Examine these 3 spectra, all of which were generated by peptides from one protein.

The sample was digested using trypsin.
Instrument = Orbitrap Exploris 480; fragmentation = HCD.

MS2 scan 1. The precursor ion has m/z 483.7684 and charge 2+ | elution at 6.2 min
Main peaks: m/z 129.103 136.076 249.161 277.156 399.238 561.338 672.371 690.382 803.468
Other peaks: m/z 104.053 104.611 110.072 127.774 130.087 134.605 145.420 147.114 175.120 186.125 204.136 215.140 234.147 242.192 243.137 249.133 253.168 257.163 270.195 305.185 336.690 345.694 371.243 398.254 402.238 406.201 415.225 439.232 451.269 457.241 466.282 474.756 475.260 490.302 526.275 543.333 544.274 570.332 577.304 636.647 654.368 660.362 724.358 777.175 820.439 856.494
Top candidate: YLEAGKASK (prob. 99%)
Ion assignments: y1-H2O+ = 129.103 | y1-NH3+ = 130.087 | imm Y = 136.076 | y1+ = 147.114 | int GK = 186.125 | int LE-CO = 215.140 | y2+ = 234.147 | int LE = 243.137 | a2+ = 249.161 | int AGK = 257.163 | b2+ = 277.156 | y3+ = 305.185 | y7-H2O++ = 336.690 | y7++ = 345.694 | y8++ = 402.238 | b3+ = 406.201 | parent-NH3++ = 475.260 | y5+ = 490.302 | y6-H2O+ = 543.333 | y6+ = 561.338 | y7-H2O+ = 672.371 | y7+ = 690.382 | y8+ = 803.468

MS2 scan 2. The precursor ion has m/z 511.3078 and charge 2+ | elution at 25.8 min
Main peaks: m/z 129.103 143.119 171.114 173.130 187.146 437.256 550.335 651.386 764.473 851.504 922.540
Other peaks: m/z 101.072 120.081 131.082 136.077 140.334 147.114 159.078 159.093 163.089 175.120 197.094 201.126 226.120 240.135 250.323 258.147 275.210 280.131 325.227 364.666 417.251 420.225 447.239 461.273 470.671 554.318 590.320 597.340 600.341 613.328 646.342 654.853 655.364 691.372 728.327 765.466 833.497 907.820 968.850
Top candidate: VASITLYVR (prob. 99%)
Ion assignments: int AS-CO = 131.082 | imm Y = 136.077 | a2+ = 143.119 | int AS = 159.078 | b2+ = 171.114 | int SI-CO = 173.130 | y1+ = 175.120 | int SI = 201.126 | b3-H2O+ = 240.135 | b3+ = 258.147 | y7-H2O++ = 417.251 | y3-NH3+ = 420.225 | y3+ = 437.256 | y4+ = 550.335 | y5+ = 651.386 | y6+ = 764.473 | y7-H2O+ = 833.497 | y7+ = 851.504 | y8+ = 922.540

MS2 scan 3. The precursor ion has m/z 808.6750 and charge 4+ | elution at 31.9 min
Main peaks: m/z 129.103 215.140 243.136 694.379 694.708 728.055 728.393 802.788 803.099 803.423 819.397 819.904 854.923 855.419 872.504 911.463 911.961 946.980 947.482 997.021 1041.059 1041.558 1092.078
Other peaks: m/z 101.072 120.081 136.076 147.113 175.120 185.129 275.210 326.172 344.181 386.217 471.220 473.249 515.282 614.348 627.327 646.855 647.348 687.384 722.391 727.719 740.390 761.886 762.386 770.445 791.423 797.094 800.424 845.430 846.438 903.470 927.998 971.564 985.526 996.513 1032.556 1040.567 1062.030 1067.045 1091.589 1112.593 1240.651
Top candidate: GKETVVGVVDGAQVALADDDGTYVGKLTSPNR (prob. 99%)
Ion assignments: imm Q = 101.072 | imm Y = 136.076 | y1+ = 175.120 | y3+ = 386.217 | y4+ = 473.249 | b5+ = 515.282 | b6+ = 614.348 | y12++ = 646.855 | y6+ = 687.384 | y14++ = 761.886 | y14++ isotope = 762.386 | b8+ = 770.445 | y15++ = 819.397 | y15++ isotope = 819.904 | b18-H2O++ = 846.438 | y16++ = 854.923 | y16++ isotope = 855.419 | y8+ = 872.504 | y17++ = 911.463 | y17++ isotope = 911.961 | y18++ = 946.980 | y18++ isotope = 947.482 | y9+ = 971.564 | y19++ = 996.513 | y19++ isotope = 997.021 | b11+ = 1041.558 | b12+ = 1112.593 | b13+ = 1240.651

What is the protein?
TIGR03067 domain-containing protein (C3Y92_08915, A0A4P6I0R5, Solidesulfovibrio carbinolicus).

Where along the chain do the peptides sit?
GKETVVGVVDGAQVALADDDGTYVGKLTSPNR (91-122), YLEAGKASK (127-135), VASITLYVR (136-144).

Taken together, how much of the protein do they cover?
Residue count: 50 covered of 160 total (31%).